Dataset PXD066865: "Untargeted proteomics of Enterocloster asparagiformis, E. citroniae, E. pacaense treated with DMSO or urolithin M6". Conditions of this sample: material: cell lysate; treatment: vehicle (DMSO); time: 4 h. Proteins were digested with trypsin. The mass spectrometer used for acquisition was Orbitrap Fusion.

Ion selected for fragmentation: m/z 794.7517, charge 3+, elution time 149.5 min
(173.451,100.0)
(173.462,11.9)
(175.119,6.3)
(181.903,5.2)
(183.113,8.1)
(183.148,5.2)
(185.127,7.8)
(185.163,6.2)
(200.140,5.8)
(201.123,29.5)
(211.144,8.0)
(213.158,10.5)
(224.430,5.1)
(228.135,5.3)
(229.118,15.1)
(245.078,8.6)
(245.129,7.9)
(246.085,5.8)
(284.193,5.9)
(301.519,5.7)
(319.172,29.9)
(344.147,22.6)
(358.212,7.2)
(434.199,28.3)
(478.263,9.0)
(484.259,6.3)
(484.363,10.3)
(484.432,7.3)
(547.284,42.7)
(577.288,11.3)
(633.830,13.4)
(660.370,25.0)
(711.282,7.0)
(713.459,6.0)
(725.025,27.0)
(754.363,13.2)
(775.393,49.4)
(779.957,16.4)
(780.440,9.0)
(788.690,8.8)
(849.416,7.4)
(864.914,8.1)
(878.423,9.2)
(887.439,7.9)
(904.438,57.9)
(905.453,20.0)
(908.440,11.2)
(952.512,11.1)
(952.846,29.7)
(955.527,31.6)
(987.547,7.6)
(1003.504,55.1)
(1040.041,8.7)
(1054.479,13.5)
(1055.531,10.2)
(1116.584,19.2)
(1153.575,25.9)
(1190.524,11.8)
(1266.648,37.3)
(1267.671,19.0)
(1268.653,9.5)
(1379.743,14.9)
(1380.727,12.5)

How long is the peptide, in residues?
Residue count: 22.

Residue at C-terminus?
It is arginine (R).

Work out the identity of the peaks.
  175.119 y1+
  319.172 y3+
  434.199 y4+
  547.284 y5+
  660.370 y6+
  775.393 y7+
  904.438 y8+
  1003.504 y9+
  1116.584 y10+
  955.527 y18++
  229.118 b2+
  344.147 b3+
  754.363 b7+
  1153.575 b11+
  577.288 b11++
  1266.648 b12+
  633.830 b12++
  1379.743 b13+
  201.123 a2+
  183.148 int PL-CO
  185.127 int LA
  185.163 int VL-CO
  211.144 int PL
  213.158 int VL
  245.078 int DE

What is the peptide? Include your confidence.
DLDEPLAGKDVLIVEDIIDSGR
Conf.: 99%